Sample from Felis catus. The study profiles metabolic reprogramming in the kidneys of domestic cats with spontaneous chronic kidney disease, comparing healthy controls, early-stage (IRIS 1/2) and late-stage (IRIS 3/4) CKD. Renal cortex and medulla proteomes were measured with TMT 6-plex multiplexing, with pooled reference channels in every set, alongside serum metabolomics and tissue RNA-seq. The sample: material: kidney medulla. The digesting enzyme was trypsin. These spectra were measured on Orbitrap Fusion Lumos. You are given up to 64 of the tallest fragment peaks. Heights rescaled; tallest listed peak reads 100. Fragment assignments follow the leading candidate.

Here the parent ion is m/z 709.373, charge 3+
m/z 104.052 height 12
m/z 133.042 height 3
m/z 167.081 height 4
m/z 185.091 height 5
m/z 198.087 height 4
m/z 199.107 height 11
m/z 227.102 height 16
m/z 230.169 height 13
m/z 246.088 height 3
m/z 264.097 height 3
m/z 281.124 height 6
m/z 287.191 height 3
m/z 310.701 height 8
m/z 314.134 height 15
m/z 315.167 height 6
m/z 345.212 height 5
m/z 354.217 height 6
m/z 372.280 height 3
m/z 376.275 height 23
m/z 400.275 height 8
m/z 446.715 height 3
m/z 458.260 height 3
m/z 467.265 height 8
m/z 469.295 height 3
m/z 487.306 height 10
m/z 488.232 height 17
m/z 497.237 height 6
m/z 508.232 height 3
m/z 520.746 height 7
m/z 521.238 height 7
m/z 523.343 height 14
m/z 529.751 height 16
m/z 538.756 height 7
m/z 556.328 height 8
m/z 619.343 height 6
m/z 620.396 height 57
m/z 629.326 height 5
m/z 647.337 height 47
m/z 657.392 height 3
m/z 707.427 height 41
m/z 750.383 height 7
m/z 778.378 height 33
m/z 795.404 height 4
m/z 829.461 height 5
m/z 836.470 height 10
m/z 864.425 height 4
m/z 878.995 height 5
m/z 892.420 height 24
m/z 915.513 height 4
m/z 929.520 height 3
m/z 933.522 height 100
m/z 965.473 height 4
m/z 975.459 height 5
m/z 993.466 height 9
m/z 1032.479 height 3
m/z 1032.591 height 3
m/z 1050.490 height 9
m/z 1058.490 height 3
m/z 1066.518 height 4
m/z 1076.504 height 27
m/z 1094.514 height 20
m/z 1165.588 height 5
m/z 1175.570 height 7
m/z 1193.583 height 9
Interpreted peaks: 104.052 [Imm-M]; 133.042 [Imm-C(cam)]; 167.081 [SP-H2O internal]; 185.091 [SP internal]; 199.107 [PE-CO internal]; 227.102 [PE internal]; 230.169 [intact tag]; 246.088 [MN internal]; 287.191 [b1]; 310.701 [y3++]; 314.134 [PES internal]; 345.212 [y4-H2O++]; 354.217 [y4++]; 372.280 [a2]; 376.275 [y1]; 400.275 [b2]; 458.260 [y6-H2O++]; 467.265 [y6++]; 469.295 [b3-H2O]; 487.306 [b3]; 523.343 [y2]; 619.343 [a4]; 620.396 [y3]; 629.326 [b4-H2O]; 647.337 [b4]; 707.427 [y4]; 750.383 [a5]; 778.378 [b5]; 836.470 [y5]; 864.425 [a6]; 892.420 [b6]; 915.513 [y6-H2O]; 933.522 [y6]; 965.473 [a7]; 975.459 [b7-H2O]; 993.466 [b7]; 1032.591 [y7]; 1066.518 [a8]; 1076.504 [b8-H2O]; 1094.514 [b8]; 1165.588 [a9]; 1175.570 [b9-H2O]; 1193.583 [b9]
Matches:
1. [TMT6plex]-GISC[Carbamidomethyl]MNTTVPESPFK[TMT6plex] (99%)
Molecular formula: C87[13C]8H154N20[15N]2O28S2; Monoisotopic mass: 2125.0953 Da; Share of listed intensity explained: 83%; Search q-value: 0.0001; Organism: Felis catus; Order not shown by the fragments: none